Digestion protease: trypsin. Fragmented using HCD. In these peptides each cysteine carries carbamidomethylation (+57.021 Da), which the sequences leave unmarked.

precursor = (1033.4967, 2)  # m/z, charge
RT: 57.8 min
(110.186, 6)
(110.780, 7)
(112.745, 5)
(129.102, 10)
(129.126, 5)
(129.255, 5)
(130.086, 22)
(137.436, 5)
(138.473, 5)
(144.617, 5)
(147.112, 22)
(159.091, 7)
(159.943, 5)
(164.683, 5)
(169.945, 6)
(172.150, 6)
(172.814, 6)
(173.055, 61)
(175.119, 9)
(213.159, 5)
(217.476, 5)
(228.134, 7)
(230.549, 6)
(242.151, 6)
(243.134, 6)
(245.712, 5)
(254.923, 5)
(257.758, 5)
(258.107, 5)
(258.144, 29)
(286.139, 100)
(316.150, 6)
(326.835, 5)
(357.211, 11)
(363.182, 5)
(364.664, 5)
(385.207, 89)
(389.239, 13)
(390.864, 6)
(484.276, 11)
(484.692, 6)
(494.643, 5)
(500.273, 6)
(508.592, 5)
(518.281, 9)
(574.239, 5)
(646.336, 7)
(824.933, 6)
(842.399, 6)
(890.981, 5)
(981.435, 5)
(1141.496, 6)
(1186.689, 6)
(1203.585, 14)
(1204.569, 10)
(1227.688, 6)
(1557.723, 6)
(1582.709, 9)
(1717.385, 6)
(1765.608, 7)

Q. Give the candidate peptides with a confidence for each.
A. [+43.0058]-EIVVTDYSDQNLQELEK [near certain, 99%]

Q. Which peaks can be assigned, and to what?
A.
ion	m/z
y1	147.11
y3	389.24
y4	518.28
y5	646.34
y10	1203.59
y13	1582.71
b1	173.06
b2	286.14
b3	385.21
b4	484.28
y1-H2O	129.10
y1-NH3	130.09
y4-H2O	500.27
a2	258.14
a3	357.21
internal IV	213.16
internal NL	228.13
internal LQ	242.15
internal EL	243.13
internal QE	258.11
internal VTD	316.15

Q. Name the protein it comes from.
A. Nicotinamide N-methyltransferase (NNMT, P40261), residues 80 to 96.

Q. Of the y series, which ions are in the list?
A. y1, y3, y4, y5, y10 and y13.

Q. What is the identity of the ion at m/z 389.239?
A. mz=389.239; ion=y3; description=the last 3 residues (LEK), charge 1+

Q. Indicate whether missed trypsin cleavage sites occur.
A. No site was missed.